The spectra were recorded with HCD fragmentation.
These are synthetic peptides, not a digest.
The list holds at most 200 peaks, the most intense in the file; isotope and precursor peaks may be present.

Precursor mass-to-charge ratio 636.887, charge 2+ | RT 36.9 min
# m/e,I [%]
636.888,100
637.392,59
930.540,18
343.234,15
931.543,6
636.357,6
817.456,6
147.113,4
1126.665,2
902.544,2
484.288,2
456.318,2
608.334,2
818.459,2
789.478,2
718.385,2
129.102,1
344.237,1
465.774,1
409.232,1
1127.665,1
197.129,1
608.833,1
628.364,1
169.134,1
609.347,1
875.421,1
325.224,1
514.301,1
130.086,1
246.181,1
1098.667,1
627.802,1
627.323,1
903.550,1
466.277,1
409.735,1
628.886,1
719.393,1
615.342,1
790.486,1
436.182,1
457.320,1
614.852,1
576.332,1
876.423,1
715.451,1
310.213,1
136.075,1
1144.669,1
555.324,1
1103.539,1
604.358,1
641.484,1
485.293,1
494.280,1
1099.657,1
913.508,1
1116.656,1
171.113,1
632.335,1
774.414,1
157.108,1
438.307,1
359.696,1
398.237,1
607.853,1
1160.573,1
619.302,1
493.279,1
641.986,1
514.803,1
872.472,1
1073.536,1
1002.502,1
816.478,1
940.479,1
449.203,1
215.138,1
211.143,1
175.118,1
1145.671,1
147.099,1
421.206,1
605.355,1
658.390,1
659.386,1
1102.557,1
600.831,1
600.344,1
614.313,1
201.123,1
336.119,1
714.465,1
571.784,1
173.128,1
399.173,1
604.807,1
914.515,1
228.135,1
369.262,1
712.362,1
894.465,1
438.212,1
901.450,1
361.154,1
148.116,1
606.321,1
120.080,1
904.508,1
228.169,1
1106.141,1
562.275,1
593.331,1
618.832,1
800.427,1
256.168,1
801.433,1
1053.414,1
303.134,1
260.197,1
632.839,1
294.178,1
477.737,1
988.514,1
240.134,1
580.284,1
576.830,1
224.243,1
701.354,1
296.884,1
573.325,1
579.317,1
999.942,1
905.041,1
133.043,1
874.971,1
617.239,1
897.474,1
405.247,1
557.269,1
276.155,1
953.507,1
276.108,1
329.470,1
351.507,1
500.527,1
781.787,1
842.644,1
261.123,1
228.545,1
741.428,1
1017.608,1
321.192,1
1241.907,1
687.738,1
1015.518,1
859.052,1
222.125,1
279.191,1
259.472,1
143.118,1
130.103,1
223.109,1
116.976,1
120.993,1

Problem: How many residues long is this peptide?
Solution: 11 residues in total.

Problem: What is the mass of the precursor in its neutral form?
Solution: 1271.759 Da [(m/z − 1.00728) × 2].

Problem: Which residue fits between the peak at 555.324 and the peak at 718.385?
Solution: For a gap of 163.061, the match is tyrosine (Y), with residue mass 163.063.

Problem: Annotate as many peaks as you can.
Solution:
147.113  y1 +K
246.181  y2 +V
343.234  y3 +P
456.318  y4 +L
904.508  y8
1116.656  y10 +VI
369.262  b3 +RVI
484.288  b4 +D
555.324  b5 +A
718.385  b6 +Y
359.696  b6^2
817.456  b7 +V
409.232  b7^2
930.540  b8 +L
465.774  b8^2
514.301  b9^2 +P
1126.665  b10 +V
129.102  y1-18
130.086  y1-17
228.169  y2-18
325.224  y3-18
438.307  y4-18
800.427  b7-17
913.508  b8-17
902.544  a8
1098.667  a10
636.888  parent^2
169.134  int. PV-28
197.129  int. PV
211.143  int. LP
310.213  int. VLP
449.203  int. DAYV
136.075  Y immonium
148.116  y1 iso1
344.237  y3 iso1
409.735  b7^2 iso1
457.320  y4 iso1
466.277  b8^2 iso1
485.293  b4 iso1
514.803  b9^2 iso1
637.392  parent^2 iso1
719.393  b6 iso1
801.433  b7-17 iso1
818.459  b7 iso1
903.550  a8 iso1
914.515  b8-17 iso1
931.543  b8 iso1
1127.665  b10 iso1

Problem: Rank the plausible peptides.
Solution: RVIDAYVLPVK
Certainty: confident
Not ruled out: -